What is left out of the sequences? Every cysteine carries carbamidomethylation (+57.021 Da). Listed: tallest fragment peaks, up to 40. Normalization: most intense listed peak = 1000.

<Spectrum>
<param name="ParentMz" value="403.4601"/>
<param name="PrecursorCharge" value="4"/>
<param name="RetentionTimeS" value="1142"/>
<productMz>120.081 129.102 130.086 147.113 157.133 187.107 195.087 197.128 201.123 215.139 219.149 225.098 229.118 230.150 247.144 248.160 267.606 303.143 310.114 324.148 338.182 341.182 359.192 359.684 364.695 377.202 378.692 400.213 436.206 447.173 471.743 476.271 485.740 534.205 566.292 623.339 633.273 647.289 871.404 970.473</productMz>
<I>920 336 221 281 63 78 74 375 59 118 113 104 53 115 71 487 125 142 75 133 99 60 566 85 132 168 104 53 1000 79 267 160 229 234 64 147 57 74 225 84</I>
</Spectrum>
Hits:
* ELISHGHDVFVETK	fairly confident, 90%
Calculated monoisotopic mass: 1609.8100 Da
Precursor mass error: +0.8 ppm
Intensity explained: 75%
Bond coverage: 5 of 13
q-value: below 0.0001
Protein match: Alanine dehydrogenase (aladh, B6ENN0)
Residues: 25-38
Measured neutral mass: 1609.811 Da
Order not fixed by the main ion series: E1-V9
Peak identities: {"imm F": 120.081, "y1-H2O": 129.102, "y1-NH3": 130.086, "y1": 147.113, "int HG": 195.087, "int IS": 201.123, "a2": 215.139, "int VF-CO": 219.149, "int SH": 225.098, "int VE": 229.118, "y2-H2O": 230.150, "int VF": 247.144, "y2": 248.160, "int GHD": 310.114, "int ISH": 338.182, "y3-H2O": 359.192, "y3": 377.202, "b7-H2O++": 378.692, "b8-H2O++": 436.206, "int HGHD": 447.173, "y4": 476.271, "b9-H2O++": 485.740, "y5": 623.339, "b8-H2O": 871.404, "b9-H2O": 970.473}

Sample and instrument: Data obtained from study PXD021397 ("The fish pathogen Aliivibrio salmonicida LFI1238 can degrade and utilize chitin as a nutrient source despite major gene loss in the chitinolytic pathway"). The sample originates from Aliivibrio salmonicida LFI1238. The protein sample was treated with trypsin for digestion. Acquisition details: instrument Q Exactive, fragmentation HCD.